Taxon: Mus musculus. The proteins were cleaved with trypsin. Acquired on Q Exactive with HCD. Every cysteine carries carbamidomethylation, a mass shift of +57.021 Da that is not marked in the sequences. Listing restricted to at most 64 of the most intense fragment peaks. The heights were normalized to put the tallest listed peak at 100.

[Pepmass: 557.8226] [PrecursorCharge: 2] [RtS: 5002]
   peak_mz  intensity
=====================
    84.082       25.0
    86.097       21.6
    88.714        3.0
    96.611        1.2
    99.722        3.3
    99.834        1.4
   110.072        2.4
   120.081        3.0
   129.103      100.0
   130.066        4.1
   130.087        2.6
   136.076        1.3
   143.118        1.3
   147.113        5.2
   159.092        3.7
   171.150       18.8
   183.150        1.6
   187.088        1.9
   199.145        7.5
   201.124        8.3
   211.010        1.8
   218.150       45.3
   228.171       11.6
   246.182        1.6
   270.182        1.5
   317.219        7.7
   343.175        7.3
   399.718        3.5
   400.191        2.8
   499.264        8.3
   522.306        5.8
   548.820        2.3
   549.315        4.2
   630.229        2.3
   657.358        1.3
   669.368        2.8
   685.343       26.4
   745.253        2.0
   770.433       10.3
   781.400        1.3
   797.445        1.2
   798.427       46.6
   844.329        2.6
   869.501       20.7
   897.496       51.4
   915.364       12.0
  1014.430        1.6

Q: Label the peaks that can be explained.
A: 218.15 y2+ +KA, 317.22 y3+ +V, 400.19 b3+ +RNE, 499.26 b4+ +V, 685.34 b5+ +W, 343.18 b5++, 798.43 b6+ +L, 399.72 b6++, 897.50 b7+ +V, 201.12 y2-NH3+, 781.40 b6-NH3+, 770.43 a6+, 869.50 a7+, 548.82 parent-H2O++, 549.32 parent-NH3++, 228.17 int(VK), 84.08 immonium K-NH3, 86.10 immonium L/I, 159.09 immonium W

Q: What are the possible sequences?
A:
1) RNEVWLVKA: 99%

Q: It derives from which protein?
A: Heme-binding protein 1 (Hebp1, Q9R257), residues 182 to 190.

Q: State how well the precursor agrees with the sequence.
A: Using the theoretical m/z of 557.8220, one obtains an error of +1.0 ppm.

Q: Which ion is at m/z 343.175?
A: m/z 343.175 = b5++; the first 5 residues (RNEVW), charge 2+.